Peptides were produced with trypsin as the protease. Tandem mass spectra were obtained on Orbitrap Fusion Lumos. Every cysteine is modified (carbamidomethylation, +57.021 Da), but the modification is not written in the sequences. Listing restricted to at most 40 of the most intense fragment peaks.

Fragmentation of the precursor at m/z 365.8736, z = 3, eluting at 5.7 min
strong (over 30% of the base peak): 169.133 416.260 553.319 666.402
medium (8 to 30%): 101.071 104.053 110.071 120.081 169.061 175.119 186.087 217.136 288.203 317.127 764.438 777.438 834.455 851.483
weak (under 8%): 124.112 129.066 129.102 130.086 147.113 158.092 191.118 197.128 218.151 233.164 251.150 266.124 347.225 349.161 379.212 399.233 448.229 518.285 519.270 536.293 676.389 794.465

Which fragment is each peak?
y1 +R 175.12; y2 +L 288.20; y3 +Q 416.26; y4 +H 553.32; y5 +I 666.40; y6 +Q 794.47; y7 +G 851.48; y1-NH3 158.09; y3-NH3 399.23; y4-NH3 536.29; y6-NH3 777.44; y7-NH3 834.46; a2 217.14; internal-GQ 186.09; internal-IH 251.15; internal-HQ 266.12; internal-MGQ 317.13; imm Q 101.07; imm M 104.05; imm H 110.07

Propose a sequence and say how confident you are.
LMGQIHQLR, probability 99%